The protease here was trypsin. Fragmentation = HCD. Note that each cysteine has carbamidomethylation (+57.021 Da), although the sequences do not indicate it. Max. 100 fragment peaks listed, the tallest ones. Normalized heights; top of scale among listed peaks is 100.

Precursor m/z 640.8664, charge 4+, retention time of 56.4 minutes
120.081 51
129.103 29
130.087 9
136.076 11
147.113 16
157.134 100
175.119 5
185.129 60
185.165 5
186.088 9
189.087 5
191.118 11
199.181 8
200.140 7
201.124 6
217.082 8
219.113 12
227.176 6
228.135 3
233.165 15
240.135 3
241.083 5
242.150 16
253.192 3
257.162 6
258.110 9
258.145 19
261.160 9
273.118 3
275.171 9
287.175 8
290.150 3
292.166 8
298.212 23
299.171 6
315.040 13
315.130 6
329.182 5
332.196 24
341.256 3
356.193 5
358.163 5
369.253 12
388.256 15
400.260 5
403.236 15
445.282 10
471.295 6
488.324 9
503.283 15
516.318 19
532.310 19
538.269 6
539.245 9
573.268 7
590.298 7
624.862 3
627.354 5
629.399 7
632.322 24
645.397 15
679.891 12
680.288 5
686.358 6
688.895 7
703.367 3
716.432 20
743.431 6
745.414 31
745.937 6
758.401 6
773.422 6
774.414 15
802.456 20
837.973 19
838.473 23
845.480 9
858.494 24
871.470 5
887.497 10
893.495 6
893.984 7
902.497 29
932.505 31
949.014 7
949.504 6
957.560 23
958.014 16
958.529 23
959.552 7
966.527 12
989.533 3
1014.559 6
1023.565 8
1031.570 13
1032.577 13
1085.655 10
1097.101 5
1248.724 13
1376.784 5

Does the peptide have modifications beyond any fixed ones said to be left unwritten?
Negative.

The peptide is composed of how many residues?
22 amino acid residues.

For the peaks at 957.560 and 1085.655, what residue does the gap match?
The peaks are 128.095 apart, matching lysine (K) with residue mass 128.095.

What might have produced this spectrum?
ALLAFLQEANIQYKVLIEDLQK - 0.99

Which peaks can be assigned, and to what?
157.13 -> a2 | 185.13 -> b2 | 120.08 -> imm F | 745.41 -> y6 | 129.10 -> y1-18 | 902.50 -> y15^2 | 632.32 -> y5 | 332.20 -> int LAF | 858.49 -> y7 | 298.21 -> b3 | 957.56 -> y8 | 838.47 -> y14^2 iso1 | 802.46 -> b14^2 | 516.32 -> b5 | 837.97 -> y14^2 | 258.15 -> y2-17 | 958.01 -> y16-17^2 | 242.15 -> int LQ | 147.11 -> y1 | 233.17 -> int FL-28 | 388.26 -> y3 | 503.28 -> y4 | 1248.72 -> y10 | 369.25 -> b4 | 966.53 -> y16^2 | 219.11 -> int AF | 679.89 -> y11-18^2 | 136.08 -> imm Y | 191.12 -> int AF-28 | 1085.66 -> y9 | 445.28 -> int LLAF | 488.32 -> a5 | 258.11 -> int QE | 261.16 -> int FL | 275.17 -> y2 | 130.09 -> y1-17 | 186.09 -> int AN | 292.17 -> int YK | 199.18 -> int LL-28 | 200.14 -> int NI-28 | 629.40 -> b6 | 893.98 -> y15-17^2 | 688.90 -> y11^2 | 893.50 -> y15-18^2 | 257.16 -> y2-18 | 299.17 -> int ANI | 227.18 -> int LL | 315.13 -> int EAN | 1014.56 -> y17-17^2 | 1376.78 -> y11 | 356.19 -> int NIQ | 358.16 -> int IED | 341.26 -> a4 | 624.86 -> y10^2 | 228.14 -> int NI

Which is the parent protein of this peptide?
Carboxypeptidase A6 (CPA6, Q8N4T0), residues 93 to 114.

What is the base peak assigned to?
The ion a2 gives the peak at m/z 157.134; it corresponds to the first 2 residues (AL), charge 1+, minus CO.

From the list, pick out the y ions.
y1, y2, y3, y4, y5, y6, y7, y8, y9, y10, y11, y14, y15 and y16.